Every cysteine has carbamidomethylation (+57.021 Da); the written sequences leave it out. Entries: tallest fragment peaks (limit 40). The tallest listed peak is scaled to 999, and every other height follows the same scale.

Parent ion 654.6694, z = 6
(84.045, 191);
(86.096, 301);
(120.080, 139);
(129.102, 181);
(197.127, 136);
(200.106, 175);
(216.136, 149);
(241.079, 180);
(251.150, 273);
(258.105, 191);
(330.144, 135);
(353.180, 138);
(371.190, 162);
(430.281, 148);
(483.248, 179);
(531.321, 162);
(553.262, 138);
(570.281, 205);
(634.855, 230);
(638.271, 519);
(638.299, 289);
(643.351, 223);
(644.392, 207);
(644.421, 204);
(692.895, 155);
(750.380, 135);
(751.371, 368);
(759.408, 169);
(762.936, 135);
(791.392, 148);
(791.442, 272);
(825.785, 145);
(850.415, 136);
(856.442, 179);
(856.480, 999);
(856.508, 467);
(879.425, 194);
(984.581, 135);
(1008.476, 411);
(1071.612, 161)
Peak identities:
y8 856.48
b5 638.27
b8 1008.48
b6 751.37
immonium L/I 86.10
b2 251.15
y12-NH3^2 634.86
y12^2 643.35
y6 644.42
b7 879.43
immonium E-H2O 84.05
int(EIQ) 371.19
y5 531.32
y10 1071.61
y13^2 692.90
int(SK) 216.14
y4 430.28
y22^3 825.79
int(EIQ-H2O) 353.18
y9 984.58
Ranked matches:
#1 LHEEEIQELQAQIQEQHVQIDVDVSKPDLTAALR (probable, 90%)
Molecular formula: C169H276N48O59 | Share of listed intensity explained: 58% | Source protein: Vimentin (VIM, P08670) | Neutral mass: 3921.973 Da

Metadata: This sample is of Homo sapiens origin. The digesting enzyme was trypsin. Instrument: TripleTOF 5600.